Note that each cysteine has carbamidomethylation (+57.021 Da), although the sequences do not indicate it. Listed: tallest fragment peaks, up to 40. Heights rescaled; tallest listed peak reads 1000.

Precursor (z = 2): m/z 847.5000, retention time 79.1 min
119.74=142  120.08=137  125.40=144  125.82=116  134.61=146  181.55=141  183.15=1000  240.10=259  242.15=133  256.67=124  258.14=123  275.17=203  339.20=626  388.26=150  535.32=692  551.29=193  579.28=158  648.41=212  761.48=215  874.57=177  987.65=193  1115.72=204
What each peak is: 535.32 -> y4+ | 339.20 -> int. PIQ | 240.10 -> b2+ | 761.48 -> y6+ | 648.41 -> y5+ | 1115.72 -> y9+ | 275.17 -> y2+ | 987.65 -> y8+ | 874.57 -> y7+ | 579.28 -> b5+ | 388.26 -> y3+ | 120.08 -> immonium F | 242.15 -> int. IQ | 258.14 -> y2-NH3+
Best candidate: [-17.0265]-QQEPIQILLIFLQK (prob. 99%)
PTMs: cyclisation to pyroglutamate on the N-terminus | Formula: C81H132N18O21 | From protein: SCY1-like protein 2 (SCYL2, Q6P3W7) | Taxon: Homo sapiens | Order not shown by the fragments: Q1-Q2, E3-I5, Q13-K14

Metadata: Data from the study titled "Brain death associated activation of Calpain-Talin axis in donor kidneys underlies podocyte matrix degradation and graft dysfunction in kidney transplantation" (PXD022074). The biological material was derived from Homo sapiens. Experimental condition: run type: fraction series; material: kidney cortex biopsy, pooled; fraction: gel slice 07. Protease used: trypsin. Measured on Q Exactive HF.